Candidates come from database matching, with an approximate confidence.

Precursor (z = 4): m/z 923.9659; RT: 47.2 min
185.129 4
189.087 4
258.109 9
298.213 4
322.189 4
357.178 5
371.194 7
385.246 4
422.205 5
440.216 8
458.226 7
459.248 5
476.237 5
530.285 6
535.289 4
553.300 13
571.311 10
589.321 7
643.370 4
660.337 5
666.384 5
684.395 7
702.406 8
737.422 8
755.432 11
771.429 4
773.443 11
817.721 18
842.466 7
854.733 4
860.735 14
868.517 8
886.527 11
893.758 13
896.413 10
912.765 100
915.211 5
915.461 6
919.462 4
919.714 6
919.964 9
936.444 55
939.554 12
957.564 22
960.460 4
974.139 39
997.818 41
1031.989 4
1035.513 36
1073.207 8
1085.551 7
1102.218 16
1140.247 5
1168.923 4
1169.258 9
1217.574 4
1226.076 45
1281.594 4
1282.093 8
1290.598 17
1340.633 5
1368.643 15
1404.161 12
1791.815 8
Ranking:
* TSSLSILAIAGVEPYQE(+14.02)KPGEEYMNEAQLAHFR - fairly confident
Modifications: methylation on E17
Molecular formula: C164H254N42O53S
Backbone bonds with an ion: 21 of 32
Source protein: RNA polymerase-binding transcription factor DksA (dksA, P0ABS3)
Location: 9-41
Taxon: Escherichia coli
Stretches of unproven order: T1-S2, S3-L4, P14-Q16, P19-M24, N25-E26, F32-R33
Fragment matches: 185.13 -> int(LA), 189.09 -> b2, 258.11 -> b3-H2O, 298.21 -> int(ILA), 322.19 -> y2, 357.18 -> int(AGVE), 371.19 -> b4-H2O, 385.25 -> int(SILA), 458.23 -> b5-H2O, 459.25 -> y3, 476.24 -> b5, 530.29 -> y4, 571.31 -> b6-H2O, 589.32 -> b6, 643.37 -> y5, 660.34 -> int(PYQE(+14.02)K), 684.40 -> b7-H2O, 702.41 -> b7, 755.43 -> b8-H2O, 771.43 -> y6, 773.44 -> b8, 817.72 -> y20(3+), 842.47 -> y7, 860.74 -> y21(3+), 868.52 -> b9-H2O, 886.53 -> b9, 893.76 -> y22(3+), 896.41 -> y15(2+), 912.77 -> y23(3+), 919.46 -> prec-H2O(4+), 919.71 -> prec-NH3(4+), 919.96 -> prec-NH3(4+) 13C, 936.44 -> y24(3+), 939.55 -> b10-H2O, 957.56 -> b10, 960.46 -> y16(2+), 974.14 -> y25(3+), 997.82 -> y26(3+), 1031.99 -> y17(2+), 1035.51 -> y27(3+), 1073.21 -> y28(3+), 1085.55 -> y9, 1102.22 -> y29(3+), 1168.92 -> y31(3+), 1169.26 -> y31(3+) 13C, 1217.57 -> y20-NH3(2+), 1226.08 -> y20(2+), 1281.59 -> y21-H2O(2+), 1282.09 -> y21-NH3(2+), 1290.60 -> y21(2+), 1368.64 -> y23(2+), 1404.16 -> y24(2+), 1791.82 -> y15

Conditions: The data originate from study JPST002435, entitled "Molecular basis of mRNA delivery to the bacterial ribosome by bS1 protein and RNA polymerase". Biological source: Escherichia coli. Sample details: fraction: peptide SEC fraction 6. Cleavage enzyme: trypsin. Fragmentation was carried out by HCD, with Orbitrap Fusion Lumos as the instrument.